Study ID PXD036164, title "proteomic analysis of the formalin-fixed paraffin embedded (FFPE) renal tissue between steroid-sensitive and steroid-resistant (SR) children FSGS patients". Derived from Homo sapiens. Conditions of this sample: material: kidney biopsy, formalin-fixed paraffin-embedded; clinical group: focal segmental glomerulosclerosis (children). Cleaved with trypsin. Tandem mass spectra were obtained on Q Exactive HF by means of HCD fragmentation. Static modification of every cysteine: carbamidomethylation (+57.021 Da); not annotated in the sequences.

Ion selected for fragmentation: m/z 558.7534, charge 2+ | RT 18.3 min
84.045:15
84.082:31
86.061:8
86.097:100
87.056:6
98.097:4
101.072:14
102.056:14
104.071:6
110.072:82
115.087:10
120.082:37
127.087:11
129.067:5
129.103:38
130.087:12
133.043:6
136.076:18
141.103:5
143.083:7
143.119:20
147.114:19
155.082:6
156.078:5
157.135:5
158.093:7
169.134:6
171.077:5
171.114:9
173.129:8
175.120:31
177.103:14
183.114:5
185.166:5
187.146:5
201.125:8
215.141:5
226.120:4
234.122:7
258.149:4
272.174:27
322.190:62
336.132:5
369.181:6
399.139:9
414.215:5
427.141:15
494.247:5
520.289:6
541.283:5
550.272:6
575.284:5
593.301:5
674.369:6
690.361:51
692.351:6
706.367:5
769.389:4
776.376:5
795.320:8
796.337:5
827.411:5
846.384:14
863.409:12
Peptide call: (+27.99)-TCHPVGDFR
Match probability: 80%
Competing matches: T(+27.99)CHPVGDFR, probability 5%
Positional isomers that this scan does not fully resolve.
Source protein: Low-density lipoprotein receptor-related protein 2 (LRP2, P98164)
Position in protein: 3718-3726
Taxon: Homo sapiens
Fragment matches (first sequence): 102.056 a1; 110.072 immonium H; 120.082 immonium F; 133.043 immonium C(cam); 158.093 y1-NH3; 175.120 y1; 322.190 y2; 369.181 internal-PVGD; 399.139 a3; 414.215 y7++; 427.141 b3; 593.301 y5; 690.361 y6; 795.320 b7; 827.411 y7